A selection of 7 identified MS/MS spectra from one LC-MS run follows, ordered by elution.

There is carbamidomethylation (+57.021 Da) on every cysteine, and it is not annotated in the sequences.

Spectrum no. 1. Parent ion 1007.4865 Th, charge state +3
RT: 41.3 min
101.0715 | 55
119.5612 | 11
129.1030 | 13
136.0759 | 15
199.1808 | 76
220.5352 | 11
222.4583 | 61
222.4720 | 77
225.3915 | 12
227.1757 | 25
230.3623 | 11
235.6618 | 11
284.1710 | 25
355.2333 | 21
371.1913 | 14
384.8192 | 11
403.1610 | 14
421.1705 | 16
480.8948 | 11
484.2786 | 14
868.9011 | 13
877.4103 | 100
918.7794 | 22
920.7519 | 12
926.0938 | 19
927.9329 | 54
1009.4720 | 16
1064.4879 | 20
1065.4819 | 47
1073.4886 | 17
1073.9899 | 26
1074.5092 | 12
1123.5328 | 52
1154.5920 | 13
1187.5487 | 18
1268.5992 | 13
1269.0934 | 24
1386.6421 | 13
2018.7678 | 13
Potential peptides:
#1 ILQEYQVQYTPQGDSDNGKENQTVHK isolated at M+1 (confidence 85%)
Matched peaks: 101.0715 -> imm. Q; 129.1030 -> y1-H2O; 136.0759 -> imm. Y; 199.1808 -> a2; 227.1757 -> b2; 284.1710 -> y2; 355.2333 -> b3; 371.1913 -> int(LQE); 403.1610 -> int(QEY-H2O); 421.1705 -> int(QEY); 484.2786 -> b4; 868.9011 -> y16-NH3(2+); 877.4103 -> y16(2+); 927.9329 -> y17(2+); 1009.4720 -> y18(2+); 1064.4879 -> y19-H2O(2+); 1073.4886 -> y19(2+); 1073.9899 -> b19-H2O(2+); 1074.5092 -> b19-NH3(2+); 1154.5920 -> y10; 1268.5992 -> b22(2+); 1269.0934 -> b22(2+) 13C

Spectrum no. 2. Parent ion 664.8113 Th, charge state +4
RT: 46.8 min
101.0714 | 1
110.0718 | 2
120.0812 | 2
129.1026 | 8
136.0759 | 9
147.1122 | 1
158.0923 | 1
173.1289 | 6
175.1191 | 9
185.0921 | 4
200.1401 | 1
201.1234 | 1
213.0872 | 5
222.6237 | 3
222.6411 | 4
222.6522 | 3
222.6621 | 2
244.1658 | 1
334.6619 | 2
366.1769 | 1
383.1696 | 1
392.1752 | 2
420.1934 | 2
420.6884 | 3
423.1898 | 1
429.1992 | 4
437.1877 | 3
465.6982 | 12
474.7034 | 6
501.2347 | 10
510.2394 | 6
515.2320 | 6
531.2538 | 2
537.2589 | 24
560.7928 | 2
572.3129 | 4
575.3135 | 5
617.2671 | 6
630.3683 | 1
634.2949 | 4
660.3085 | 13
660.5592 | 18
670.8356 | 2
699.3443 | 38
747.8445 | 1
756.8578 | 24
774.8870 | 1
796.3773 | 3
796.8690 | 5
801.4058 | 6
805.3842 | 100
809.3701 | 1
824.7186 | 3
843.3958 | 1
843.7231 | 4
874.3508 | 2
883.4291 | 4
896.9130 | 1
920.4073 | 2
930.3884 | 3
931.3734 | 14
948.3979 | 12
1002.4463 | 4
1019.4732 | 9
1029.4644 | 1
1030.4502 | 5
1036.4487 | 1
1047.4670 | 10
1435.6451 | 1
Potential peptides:
#1 QGYREPCGVPN(deam)GGYYRPEGTLER (confidence 99%)
Matched peaks: 101.0714 -> a1; 136.0759 -> imm. Y; 158.0923 -> a2; 175.1191 -> y1; 185.0921 -> int(PN(deam)-CO); 213.0872 -> int(PN(deam)); 366.1769 -> b6(2+); 437.1877 -> b7-H2O(2+); 465.6982 -> b8-H2O(2+); 474.7034 -> b8(2+); 515.2320 -> b9-H2O(2+); 537.2589 -> y14(3+); 560.7928 -> y9(2+); 575.3135 -> y5; 617.2671 -> b5-NH3; 634.2949 -> b5; 660.3085 -> prec-H2O(4+); 660.5592 -> prec-NH3(4+); 670.8356 -> y11(2+); 699.3443 -> y12(2+); 756.8578 -> y13(2+); 796.3773 -> y14-H2O(2+); 796.8690 -> y14-NH3(2+); 801.4058 -> y7; 805.3842 -> y14(2+); 843.3958 -> y22(3+); 843.7231 -> y22(3+) 13C; 874.3508 -> b7-NH3; 883.4291 -> y16(2+); 920.4073 -> a8; 930.3884 -> b8-H2O; 931.3734 -> b8-NH3; 948.3979 -> b8; 1019.4732 -> a9; 1029.4644 -> b9-H2O; 1030.4502 -> b9-NH3; 1047.4670 -> b9

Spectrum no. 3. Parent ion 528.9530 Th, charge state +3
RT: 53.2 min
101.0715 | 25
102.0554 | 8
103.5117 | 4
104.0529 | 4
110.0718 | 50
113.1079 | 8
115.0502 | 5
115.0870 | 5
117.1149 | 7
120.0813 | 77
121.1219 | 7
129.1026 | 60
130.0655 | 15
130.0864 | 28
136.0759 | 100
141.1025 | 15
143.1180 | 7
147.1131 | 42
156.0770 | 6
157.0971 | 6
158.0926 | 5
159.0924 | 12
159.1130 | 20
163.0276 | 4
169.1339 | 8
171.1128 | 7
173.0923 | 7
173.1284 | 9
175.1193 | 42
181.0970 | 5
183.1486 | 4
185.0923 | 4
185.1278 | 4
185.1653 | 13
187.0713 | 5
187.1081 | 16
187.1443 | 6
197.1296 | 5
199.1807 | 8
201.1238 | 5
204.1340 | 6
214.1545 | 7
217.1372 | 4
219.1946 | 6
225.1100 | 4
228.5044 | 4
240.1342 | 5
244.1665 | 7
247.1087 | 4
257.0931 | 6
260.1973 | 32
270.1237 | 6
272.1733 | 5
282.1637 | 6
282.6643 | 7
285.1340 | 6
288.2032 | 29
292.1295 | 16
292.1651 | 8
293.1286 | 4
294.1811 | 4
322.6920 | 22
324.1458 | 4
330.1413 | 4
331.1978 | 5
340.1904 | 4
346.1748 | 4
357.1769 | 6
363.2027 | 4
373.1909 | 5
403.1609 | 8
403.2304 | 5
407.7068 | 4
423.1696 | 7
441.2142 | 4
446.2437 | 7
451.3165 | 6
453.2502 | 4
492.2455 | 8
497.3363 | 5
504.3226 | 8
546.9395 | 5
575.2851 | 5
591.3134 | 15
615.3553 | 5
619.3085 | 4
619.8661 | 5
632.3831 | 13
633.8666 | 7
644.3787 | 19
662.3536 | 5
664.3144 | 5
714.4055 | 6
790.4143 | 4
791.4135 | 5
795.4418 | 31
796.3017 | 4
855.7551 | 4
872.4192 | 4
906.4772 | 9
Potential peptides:
#1 YKEAVAQYQMIIK (confidence 98%)
Matched peaks: 101.0715 -> imm. Q; 102.0554 -> imm. E; 104.0529 -> imm. M; 129.1026 -> y1-H2O; 130.0864 -> y1-NH3; 136.0759 -> imm. Y; 147.1131 -> y1; 187.1443 -> y3(2+); 260.1973 -> y2; 292.1651 -> b2; 373.1909 -> int(QMI); 423.1696 -> int(YQM); 492.2455 -> b4; 504.3226 -> y4; 591.3134 -> b5; 615.3553 -> y5-NH3; 632.3831 -> y5; 662.3536 -> b6; 790.4143 -> b7; 795.4418 -> y6; 906.4772 -> y7-NH3

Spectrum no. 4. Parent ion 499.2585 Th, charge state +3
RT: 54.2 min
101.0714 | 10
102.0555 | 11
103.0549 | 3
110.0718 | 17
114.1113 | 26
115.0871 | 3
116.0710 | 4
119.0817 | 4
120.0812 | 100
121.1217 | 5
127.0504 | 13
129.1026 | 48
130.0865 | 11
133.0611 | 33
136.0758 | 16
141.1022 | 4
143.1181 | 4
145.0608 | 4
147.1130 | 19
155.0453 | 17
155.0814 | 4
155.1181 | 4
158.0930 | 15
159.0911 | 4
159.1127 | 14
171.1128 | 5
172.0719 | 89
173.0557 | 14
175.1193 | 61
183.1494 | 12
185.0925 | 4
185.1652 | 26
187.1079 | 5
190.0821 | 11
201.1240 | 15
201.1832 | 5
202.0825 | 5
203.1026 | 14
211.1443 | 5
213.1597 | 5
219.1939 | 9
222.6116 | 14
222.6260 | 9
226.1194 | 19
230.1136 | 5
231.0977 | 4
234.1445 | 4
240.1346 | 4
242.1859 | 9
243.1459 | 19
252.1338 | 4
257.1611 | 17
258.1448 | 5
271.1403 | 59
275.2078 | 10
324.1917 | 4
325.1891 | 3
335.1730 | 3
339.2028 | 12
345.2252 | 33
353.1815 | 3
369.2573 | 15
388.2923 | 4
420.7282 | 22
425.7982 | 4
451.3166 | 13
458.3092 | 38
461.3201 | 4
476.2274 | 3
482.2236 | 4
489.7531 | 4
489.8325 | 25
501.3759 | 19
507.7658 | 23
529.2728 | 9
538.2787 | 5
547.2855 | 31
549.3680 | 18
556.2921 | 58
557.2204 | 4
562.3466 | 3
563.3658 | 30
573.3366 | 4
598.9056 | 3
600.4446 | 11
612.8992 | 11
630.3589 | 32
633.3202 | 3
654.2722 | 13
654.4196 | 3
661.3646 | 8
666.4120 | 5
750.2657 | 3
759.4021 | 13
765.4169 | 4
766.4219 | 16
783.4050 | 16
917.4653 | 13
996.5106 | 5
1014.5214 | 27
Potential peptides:
#1 GNVLPPGTEGDIGIR isolated at M+1 (confidence 90%)
Matched peaks: 102.0555 -> imm. E; 155.0453 -> b2-NH3; 158.0930 -> y1-NH3; 172.0719 -> b2; 175.1193 -> y1; 243.1459 -> a3; 252.1338 -> int(PPG); 271.1403 -> b3; 345.2252 -> y3; 353.1815 -> int(PPGT); 458.3092 -> y4; 482.2236 -> int(PPGTE); 507.7658 -> y10(2+); 547.2855 -> y11-H2O(2+); 556.2921 -> y11(2+); 557.2204 -> int(PGTEGD); 573.3366 -> y5; 630.3589 -> y6; 759.4021 -> y7; 917.4653 -> y9; 996.5106 -> y10-H2O; 1014.5214 -> y10

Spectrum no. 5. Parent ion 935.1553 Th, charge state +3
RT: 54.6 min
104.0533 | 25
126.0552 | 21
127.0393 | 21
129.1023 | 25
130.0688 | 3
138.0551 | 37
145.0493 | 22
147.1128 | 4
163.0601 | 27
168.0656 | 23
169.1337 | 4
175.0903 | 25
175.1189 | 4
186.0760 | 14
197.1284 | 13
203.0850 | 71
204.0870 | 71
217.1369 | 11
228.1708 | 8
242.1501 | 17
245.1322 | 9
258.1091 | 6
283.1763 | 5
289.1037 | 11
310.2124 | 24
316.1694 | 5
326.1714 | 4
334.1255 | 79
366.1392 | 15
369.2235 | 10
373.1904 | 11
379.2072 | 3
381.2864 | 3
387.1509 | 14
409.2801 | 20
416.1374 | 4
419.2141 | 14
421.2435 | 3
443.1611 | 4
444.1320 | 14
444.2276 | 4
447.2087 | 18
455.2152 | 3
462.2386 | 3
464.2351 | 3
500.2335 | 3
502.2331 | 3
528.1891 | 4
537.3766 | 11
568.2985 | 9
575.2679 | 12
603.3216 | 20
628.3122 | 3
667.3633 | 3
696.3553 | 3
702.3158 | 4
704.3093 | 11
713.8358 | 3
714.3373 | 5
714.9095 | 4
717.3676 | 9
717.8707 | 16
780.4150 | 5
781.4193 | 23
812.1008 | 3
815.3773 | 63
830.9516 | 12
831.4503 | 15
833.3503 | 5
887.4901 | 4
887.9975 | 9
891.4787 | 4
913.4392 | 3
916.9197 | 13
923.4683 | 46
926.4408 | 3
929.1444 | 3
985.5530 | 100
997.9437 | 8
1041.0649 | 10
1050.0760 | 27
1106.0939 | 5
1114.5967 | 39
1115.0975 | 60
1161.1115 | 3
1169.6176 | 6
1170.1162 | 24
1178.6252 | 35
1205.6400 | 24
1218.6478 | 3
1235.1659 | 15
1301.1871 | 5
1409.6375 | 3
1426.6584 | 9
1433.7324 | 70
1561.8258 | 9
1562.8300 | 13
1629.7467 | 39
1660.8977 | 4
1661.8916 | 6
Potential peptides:
#1 MAMLQEEPVIVKPMPGKPNTQNPPR isolated at M+1 (confidence 90%)
Matched peaks: 104.0533 -> imm. M; 169.1337 -> int(PV-CO); 175.0903 -> a2; 175.1189 -> y1; 197.1284 -> int(PV); 203.0850 -> b2; 217.1369 -> int(ML-CO); 228.1708 -> int(VK); 242.1501 -> int(LQ); 245.1322 -> int(ML); 258.1091 -> int(QE); 283.1763 -> int(PGK); 310.2124 -> int(PVI); 316.1694 -> int(AML); 326.1714 -> int(EPV); 334.1255 -> b3; 369.2235 -> y3; 373.1904 -> int(MLQ); 387.1509 -> int(QEE); 409.2801 -> int(PVIV); 419.2141 -> a4; 444.2276 -> int(AMLQ); 447.2087 -> b4; 455.2152 -> int(EEPV); 462.2386 -> y8(2+); 500.2335 -> int(LQEE); 502.2331 -> int(MLQE); 537.3766 -> int(PVIVK); 575.2679 -> b5; 603.3216 -> y11(2+); 704.3093 -> b6; 717.3676 -> y13(2+); 717.8707 -> y13(2+) 13C; 781.4193 -> y14(2+); 830.9516 -> y15(2+); 831.4503 -> y15(2+) 13C; 833.3503 -> b7; 887.4901 -> y16(2+); 887.9975 -> y16(2+) 13C; 923.4683 -> y8; 929.1444 -> prec-NH3(3+); 985.5530 -> y18(2+); 1041.0649 -> y19-H2O(2+); 1050.0760 -> y19(2+); 1114.5967 -> y20(2+); 1115.0975 -> y20(2+) 13C; 1169.6176 -> y21-H2O(2+); 1170.1162 -> y21-NH3(2+); 1178.6252 -> y21(2+); 1205.6400 -> y11; 1235.1659 -> y22(2+); 1433.7324 -> y13; 1561.8258 -> y14; 1562.8300 -> y14 13C; 1660.8977 -> y15; 1661.8916 -> y15 13C

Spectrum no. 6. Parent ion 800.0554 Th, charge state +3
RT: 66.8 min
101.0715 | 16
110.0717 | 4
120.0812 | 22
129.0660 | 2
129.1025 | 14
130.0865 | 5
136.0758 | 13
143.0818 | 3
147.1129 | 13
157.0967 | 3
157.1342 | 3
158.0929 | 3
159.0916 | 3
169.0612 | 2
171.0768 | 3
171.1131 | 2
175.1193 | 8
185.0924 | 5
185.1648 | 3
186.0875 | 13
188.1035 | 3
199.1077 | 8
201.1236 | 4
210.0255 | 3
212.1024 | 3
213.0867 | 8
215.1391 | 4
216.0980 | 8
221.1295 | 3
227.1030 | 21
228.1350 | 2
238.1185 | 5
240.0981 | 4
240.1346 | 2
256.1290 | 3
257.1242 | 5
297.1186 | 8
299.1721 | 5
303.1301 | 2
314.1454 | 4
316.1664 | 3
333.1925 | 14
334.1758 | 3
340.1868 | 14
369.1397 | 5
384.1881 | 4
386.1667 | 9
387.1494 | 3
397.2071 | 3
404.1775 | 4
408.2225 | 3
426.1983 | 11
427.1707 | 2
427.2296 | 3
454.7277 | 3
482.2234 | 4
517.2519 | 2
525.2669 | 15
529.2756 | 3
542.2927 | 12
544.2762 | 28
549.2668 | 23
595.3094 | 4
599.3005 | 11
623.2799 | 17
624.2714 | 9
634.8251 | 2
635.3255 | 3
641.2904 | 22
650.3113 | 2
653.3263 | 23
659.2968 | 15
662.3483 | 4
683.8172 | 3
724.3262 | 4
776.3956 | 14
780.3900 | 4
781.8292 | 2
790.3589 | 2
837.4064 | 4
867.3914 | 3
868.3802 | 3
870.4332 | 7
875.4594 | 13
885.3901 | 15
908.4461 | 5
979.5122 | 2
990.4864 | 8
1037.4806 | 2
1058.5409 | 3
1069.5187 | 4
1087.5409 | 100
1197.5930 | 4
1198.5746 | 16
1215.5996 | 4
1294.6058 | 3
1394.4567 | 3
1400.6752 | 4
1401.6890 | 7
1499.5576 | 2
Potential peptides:
#1 QSSTPSAPELGQQPDVNISEWK (confidence 99%)
Matched peaks: 101.0715 -> a1; 129.1025 -> y1-H2O; 130.0865 -> y1-NH3; 147.1129 -> y1; 157.0967 -> int(PS-CO); 158.0929 -> int(GQ-CO); 159.0916 -> imm. W; 171.1131 -> int(LG); 185.0924 -> int(PS); 186.0875 -> int(GQ); 188.1035 -> a2; 199.1077 -> int(TP); 201.1236 -> int(IS); 213.0867 -> int(PD); 216.0980 -> b2; 227.1030 -> int(PE); 228.1350 -> int(NI); 238.1185 -> int(PSA-H2O); 256.1290 -> int(PSA); 257.1242 -> int(QQ); 299.1721 -> int(LGQ); 303.1301 -> b3; 314.1454 -> int(GQQ); 316.1664 -> y2-NH3; 333.1925 -> y2; 340.1868 -> int(PEL); 386.1667 -> b4-H2O; 387.1494 -> b4-NH3; 397.2071 -> int(PELG); 404.1775 -> b4; 426.1983 -> int(PDVN); 427.2296 -> int(LGQQ); 482.2234 -> int(PSAPE); 525.2669 -> int(PELGQ); 544.2762 -> y9(2+); 549.2668 -> y4; 595.3094 -> int(PSAPEL); 599.3005 -> y10-H2O(2+); 641.2904 -> b7-H2O; 653.3263 -> int(PELGQQ); 659.2968 -> b7; 662.3483 -> y5; 776.3956 -> y6; 867.3914 -> b9-H2O; 870.4332 -> y15(2+); 875.4594 -> y7; 885.3901 -> b9; 990.4864 -> y8; 1037.4806 -> b11-H2O; 1069.5187 -> y9-H2O; 1087.5409 -> y9; 1197.5930 -> y10-H2O; 1198.5746 -> y10-NH3; 1215.5996 -> y10; 1400.6752 -> y12

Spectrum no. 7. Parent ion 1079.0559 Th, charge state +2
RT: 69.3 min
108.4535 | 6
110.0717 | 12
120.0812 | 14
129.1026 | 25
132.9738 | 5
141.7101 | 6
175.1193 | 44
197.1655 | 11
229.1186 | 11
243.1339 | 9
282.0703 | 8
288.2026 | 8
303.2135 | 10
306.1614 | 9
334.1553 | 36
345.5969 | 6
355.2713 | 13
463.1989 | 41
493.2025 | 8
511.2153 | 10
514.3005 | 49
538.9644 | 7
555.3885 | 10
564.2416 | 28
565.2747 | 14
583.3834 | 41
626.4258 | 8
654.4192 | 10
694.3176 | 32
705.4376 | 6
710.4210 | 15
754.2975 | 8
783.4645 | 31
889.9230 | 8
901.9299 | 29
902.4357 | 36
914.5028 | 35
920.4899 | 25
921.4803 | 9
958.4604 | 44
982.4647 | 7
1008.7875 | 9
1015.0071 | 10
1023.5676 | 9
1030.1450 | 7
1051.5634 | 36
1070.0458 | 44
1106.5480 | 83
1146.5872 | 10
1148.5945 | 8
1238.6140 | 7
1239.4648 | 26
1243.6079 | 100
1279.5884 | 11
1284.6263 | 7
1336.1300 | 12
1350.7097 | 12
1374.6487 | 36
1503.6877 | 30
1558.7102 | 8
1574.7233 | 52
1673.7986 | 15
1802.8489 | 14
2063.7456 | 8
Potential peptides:
#1 KLIEVAEMHGELIEFNER (confidence 99%)
Matched peaks: 110.0717 -> imm. H; 120.0812 -> imm. F; 175.1193 -> y1; 229.1186 -> int(EV); 243.1339 -> int(IE); 355.2713 -> b3; 555.3885 -> a5; 565.2747 -> y4; 583.3834 -> b5; 626.4258 -> a6; 654.4192 -> b6; 694.3176 -> y5; 783.4645 -> b7; 901.9299 -> y15(2+); 902.4357 -> y15(2+) 13C; 914.5028 -> b8; 920.4899 -> y7; 958.4604 -> y16(2+); 1015.0071 -> y17(2+); 1023.5676 -> a9; 1051.5634 -> b9; 1070.0458 -> prec-H2O(2+); 1106.5480 -> y9; 1243.6079 -> y10; 1350.7097 -> b12; 1374.6487 -> y11; 1503.6877 -> y12; 1574.7233 -> y13; 1673.7986 -> y14; 1802.8489 -> y15

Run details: Sample: Homo sapiens. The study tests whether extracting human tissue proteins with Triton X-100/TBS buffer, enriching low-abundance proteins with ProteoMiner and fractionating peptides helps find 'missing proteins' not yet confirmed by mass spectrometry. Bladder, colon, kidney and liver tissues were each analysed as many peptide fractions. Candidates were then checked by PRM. Conditions of this sample: material: kidney tissue; method: LC-MS/MS, Q Exactive HF. Protease: trypsin. The method of fragmentation was HCD.